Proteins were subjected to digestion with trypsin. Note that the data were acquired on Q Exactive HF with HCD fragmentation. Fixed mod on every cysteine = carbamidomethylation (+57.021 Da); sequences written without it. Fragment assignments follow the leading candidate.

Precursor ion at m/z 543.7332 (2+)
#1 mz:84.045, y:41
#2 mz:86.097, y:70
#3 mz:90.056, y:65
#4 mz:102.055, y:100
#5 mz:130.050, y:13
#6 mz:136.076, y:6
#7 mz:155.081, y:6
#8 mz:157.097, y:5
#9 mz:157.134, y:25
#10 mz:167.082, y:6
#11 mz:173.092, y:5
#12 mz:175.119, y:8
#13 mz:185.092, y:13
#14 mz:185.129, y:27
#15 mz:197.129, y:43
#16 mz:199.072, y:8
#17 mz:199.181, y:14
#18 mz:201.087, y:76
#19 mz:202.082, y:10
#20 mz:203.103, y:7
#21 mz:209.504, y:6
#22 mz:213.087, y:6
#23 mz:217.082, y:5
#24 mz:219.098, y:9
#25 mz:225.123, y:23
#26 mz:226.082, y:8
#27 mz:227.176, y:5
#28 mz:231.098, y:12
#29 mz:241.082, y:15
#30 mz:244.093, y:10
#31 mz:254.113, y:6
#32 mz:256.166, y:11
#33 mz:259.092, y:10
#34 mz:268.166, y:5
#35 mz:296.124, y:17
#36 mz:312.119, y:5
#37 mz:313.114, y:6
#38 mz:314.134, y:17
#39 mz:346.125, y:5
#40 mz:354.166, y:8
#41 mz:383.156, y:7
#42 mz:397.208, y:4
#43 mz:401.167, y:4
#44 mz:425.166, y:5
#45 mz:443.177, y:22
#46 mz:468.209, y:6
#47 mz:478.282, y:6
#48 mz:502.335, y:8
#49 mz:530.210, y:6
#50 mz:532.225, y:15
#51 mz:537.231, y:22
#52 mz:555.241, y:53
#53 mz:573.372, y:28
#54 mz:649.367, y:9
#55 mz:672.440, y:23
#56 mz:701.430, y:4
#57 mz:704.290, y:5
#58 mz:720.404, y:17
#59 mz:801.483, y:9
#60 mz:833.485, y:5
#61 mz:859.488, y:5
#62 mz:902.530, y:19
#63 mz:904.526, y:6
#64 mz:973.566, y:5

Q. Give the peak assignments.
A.
90.06 → y1+ +A
219.10 → y2+ +E
532.23 → y5+ +PSE
225.12 → b2+ +(pyro)-QL
354.17 → b3+ +E
468.21 → b4+ +N
555.24 → b5+ +S
201.09 → y2-H2O+
537.23 → b5-H2O+
84.05 → a1+
197.13 → a2+
157.10 → int SP-CO
167.08 → int SP-H2O
185.09 → int SP
199.07 → int SE-H2O
202.08 → int NS
217.08 → int SE
226.08 → int EN-H2O
231.10 → int EE-CO
241.08 → int EE-H2O
244.09 → int EN
259.09 → int EE
296.12 → int PSE-H2O
314.13 → int PSE
346.13 → int SEE
401.17 → int SPSE
443.18 → int PSEE
86.10 → L/I immonium
102.06 → E immonium

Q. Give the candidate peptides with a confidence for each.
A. (pyro)-QLENSPSEEA
How sure: 99%